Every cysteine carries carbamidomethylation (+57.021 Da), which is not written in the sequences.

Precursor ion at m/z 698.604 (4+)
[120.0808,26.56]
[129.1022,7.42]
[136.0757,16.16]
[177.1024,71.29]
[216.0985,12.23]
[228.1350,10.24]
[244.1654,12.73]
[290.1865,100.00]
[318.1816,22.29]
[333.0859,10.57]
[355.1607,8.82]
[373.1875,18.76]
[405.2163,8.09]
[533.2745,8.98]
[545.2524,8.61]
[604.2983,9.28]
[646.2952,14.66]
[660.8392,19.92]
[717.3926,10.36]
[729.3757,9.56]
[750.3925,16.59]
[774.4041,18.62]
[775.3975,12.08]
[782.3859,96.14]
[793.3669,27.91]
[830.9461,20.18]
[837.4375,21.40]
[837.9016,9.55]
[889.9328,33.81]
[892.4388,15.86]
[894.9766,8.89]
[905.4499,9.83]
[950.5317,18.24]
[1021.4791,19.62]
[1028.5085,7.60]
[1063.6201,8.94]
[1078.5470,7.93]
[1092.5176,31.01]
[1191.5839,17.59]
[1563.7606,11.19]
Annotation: y_2 (244.17) | y_9 (1078.55) | y_10++ (604.30) | y_11++ (660.84) | y_13++ (774.40) | y_14++ (830.95) | y_15++ (894.98) | y_1-H2O (129.10)
Top hit: VDDGCTIELQLNLLETVCHTVHPK (probable, 90%)
Theoretical neutral mass: 2790.3681 Da | Intensity explained: 13% | Cleavages seen: 7 of 23 | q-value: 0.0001 | Order not fixed by the main ion series: V1-L9, N12-L13, T16-H22, P23-K24

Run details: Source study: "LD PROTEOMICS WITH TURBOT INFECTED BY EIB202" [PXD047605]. The biological material was derived from Scophthalmus maximus. Recorded for this sample: material: liver lipid droplets; time: 48 hours post-injection; treatment: PBS injection (control). Cleavage enzyme: trypsin. The mass spectrometer used was Q Exactive HF, with HCD as the fragmentation method.